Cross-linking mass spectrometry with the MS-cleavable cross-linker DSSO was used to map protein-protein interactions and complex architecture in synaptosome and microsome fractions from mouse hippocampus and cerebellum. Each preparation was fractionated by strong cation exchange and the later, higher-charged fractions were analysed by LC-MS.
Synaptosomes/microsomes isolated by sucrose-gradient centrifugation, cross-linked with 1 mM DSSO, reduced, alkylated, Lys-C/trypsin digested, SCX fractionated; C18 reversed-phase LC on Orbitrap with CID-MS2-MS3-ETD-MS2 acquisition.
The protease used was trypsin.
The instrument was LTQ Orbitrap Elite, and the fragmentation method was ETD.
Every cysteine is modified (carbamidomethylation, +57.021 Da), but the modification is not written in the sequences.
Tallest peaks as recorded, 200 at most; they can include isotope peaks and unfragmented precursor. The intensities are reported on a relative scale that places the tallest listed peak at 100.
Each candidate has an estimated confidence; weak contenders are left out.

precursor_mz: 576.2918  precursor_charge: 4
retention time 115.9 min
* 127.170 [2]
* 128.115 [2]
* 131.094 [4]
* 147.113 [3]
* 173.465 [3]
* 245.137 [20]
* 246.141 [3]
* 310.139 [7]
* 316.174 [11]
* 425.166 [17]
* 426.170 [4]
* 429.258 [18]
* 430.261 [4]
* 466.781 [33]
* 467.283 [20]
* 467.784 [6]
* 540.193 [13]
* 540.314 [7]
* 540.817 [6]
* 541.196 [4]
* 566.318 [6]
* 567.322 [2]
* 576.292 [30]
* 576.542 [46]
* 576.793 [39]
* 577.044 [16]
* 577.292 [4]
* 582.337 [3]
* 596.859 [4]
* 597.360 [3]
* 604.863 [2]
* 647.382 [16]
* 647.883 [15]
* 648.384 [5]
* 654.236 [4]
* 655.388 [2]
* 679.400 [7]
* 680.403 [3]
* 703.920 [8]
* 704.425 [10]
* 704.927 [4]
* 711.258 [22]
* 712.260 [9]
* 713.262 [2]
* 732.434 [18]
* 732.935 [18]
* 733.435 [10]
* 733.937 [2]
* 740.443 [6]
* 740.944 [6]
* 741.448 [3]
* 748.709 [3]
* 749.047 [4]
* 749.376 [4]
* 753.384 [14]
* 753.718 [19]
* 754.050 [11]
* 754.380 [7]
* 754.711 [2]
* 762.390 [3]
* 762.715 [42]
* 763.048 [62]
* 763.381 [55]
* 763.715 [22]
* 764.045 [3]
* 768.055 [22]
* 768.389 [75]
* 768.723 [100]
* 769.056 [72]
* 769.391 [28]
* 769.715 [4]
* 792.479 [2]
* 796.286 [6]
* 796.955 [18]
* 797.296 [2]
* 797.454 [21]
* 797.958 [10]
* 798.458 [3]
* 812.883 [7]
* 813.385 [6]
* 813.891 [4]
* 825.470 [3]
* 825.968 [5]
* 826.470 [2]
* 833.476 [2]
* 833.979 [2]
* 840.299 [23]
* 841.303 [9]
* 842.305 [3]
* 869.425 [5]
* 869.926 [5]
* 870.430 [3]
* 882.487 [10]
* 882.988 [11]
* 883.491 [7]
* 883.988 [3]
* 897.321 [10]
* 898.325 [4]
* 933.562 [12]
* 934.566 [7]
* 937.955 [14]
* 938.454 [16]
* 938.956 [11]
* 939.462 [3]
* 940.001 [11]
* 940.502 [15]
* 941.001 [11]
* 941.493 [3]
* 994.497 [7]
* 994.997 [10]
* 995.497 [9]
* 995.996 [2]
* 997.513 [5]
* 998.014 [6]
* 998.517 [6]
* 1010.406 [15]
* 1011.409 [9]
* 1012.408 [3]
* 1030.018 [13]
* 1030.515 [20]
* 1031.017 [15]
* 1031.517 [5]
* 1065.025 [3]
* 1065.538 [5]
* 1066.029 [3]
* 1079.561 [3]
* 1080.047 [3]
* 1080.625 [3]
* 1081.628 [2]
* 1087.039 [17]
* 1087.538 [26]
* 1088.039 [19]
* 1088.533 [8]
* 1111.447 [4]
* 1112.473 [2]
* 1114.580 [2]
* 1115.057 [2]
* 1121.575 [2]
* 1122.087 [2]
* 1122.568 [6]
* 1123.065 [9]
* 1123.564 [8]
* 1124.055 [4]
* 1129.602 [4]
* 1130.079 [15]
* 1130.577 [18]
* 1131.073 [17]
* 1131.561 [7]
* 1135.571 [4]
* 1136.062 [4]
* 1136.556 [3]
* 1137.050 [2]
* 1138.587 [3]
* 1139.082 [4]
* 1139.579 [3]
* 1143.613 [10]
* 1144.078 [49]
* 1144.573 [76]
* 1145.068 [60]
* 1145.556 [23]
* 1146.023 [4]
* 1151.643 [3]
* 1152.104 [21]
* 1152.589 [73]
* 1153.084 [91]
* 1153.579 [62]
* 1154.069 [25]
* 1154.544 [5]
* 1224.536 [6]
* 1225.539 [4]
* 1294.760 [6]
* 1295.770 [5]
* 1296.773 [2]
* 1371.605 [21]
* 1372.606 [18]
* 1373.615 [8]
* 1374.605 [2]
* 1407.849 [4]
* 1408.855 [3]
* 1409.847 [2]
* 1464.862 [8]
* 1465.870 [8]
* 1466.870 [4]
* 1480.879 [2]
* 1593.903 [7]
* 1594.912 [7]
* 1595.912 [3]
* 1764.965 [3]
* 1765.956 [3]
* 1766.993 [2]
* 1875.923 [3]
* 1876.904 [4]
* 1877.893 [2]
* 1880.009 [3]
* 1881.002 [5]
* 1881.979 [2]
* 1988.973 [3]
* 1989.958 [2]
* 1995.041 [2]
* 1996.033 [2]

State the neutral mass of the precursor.
Applying (m/z − 1.00728) × 4 yields 2301.138 Da.

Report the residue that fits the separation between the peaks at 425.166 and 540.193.
That is a gap of 115.027, so it matches aspartate (D) (residue mass 115.027).

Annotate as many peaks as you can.
* 131.094 = z1
* 147.113 = y1
* 245.137 = z2
* 246.141 = z2 isotope
* 310.139 = c2
* 316.174 = z3
* 425.166 = c3
* 426.170 = c3 isotope
* 429.258 = z4
* 430.261 = z4 isotope
* 466.781 = z8++
* 467.283 = z8++ isotope
* 467.784 = z8++ 2nd isotope
* 540.193 = c4
* 540.314 = z9++
* 540.817 = z9++ isotope
* 541.196 = c4 isotope
* 566.318 = z5
* 567.322 = z5+H
* 576.292 = precursor++++
* 576.542 = precursor++++ isotope
* 576.793 = precursor++++ 2nd isotope
* 577.044 = precursor++++ 3rd isotope
* 582.337 = y5
* 596.859 = z10++
* 597.360 = z10++ isotope
* 647.382 = z11++
* 647.883 = z11++ isotope
* 648.384 = z11++ 2nd isotope
* 654.236 = c5
* 679.400 = z6
* 680.403 = z6 isotope
* 703.920 = z12++
* 704.425 = z12++ isotope
* 704.927 = z12++ 2nd isotope
* 711.258 = c6
* 712.260 = c6 isotope
* 713.262 = c6 2nd isotope
* 732.434 = z13++
* 732.935 = z13++ isotope
* 733.435 = z13++ 2nd isotope
* 733.937 = z13++ 3rd isotope
* 768.055 = precursor+++
* 796.955 = z14++
* 797.454 = z14++ isotope
* 797.958 = z14++ 2nd isotope
* 798.458 = z14++ 3rd isotope
* 812.883 = c14++
* 813.385 = c14++ isotope
* 813.891 = c14++ 2nd isotope
* 825.470 = z15++
* 825.968 = z15++ isotope
* 826.470 = z15++ 2nd isotope
* 840.299 = c7
* 841.303 = c7 isotope
* 842.305 = c7 2nd isotope
* 869.425 = c15++
* 869.926 = c15++ isotope
* 870.430 = c15++ 2nd isotope
* 882.487 = z16++
* 882.988 = z16++ isotope
* 883.491 = z16++ 2nd isotope
* 883.988 = z16++ 3rd isotope
* 897.321 = c8
* 898.325 = c8 isotope
* 933.562 = z8+H
* 934.566 = z8+H isotope
* 937.955 = c16++
* 938.454 = c16++ isotope
* 938.956 = c16++ 2nd isotope
* 939.462 = c16++ 3rd isotope
* 940.001 = z17++
* 940.502 = z17++ isotope
* 941.001 = z17++ 2nd isotope
* 994.497 = c17++
* 994.997 = c17++ isotope
* 995.497 = c17++ 2nd isotope
* 995.996 = c17++ 3rd isotope
* 997.513 = z18++
* 998.014 = z18++ isotope
* 998.517 = z18++ 2nd isotope
* 1010.406 = c9
* 1011.409 = c9 isotope
* 1012.408 = c9 2nd isotope
* 1030.018 = c18++
* 1030.515 = c18++ isotope
* 1031.017 = c18++ 2nd isotope
* 1031.517 = c18++ 3rd isotope
* 1080.625 = z9+H
* 1081.628 = z9+H isotope
* 1087.039 = c19++
* 1087.538 = c19++ isotope
* 1088.039 = c19++ 2nd isotope
* 1088.533 = c19++ 3rd isotope
* 1111.447 = c10
* 1224.536 = c11
* 1225.539 = c11 isotope
* 1294.760 = z11+H
* 1295.770 = z11+H isotope
* 1296.773 = z11+H 2nd isotope
* 1371.605 = c12
* 1372.606 = c12 isotope
* 1373.615 = c12 2nd isotope
* 1407.849 = z12+H
* 1408.855 = z12+H isotope
* 1409.847 = z12+H 2nd isotope
* 1464.862 = z13+H
* 1465.870 = z13+H isotope
* 1466.870 = z13+H 2nd isotope
* 1593.903 = z14+H
* 1594.912 = z14+H isotope
* 1595.912 = z14+H 2nd isotope
* 1764.965 = z16+H
* 1765.956 = z16+H isotope
* 1880.009 = z17+H
* 1881.002 = z17+H isotope
* 1995.041 = z18+H
* 1996.033 = z18+H isotope

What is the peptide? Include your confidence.
  EYDDNGEGITIFRPLHLANK (prob. 99%)

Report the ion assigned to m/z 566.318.
Ion: z5. m/z: 566.318. Corresponds to the last 5 residues (HLANK), charge 1+.

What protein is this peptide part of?
Protein disulfide-isomerase A3 (Pdia3, P27773), residues 195 to 214.

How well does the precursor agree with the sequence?
By calculation the m/z is 576.2920, which means an error of -0.4 ppm.

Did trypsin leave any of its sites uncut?
There are none.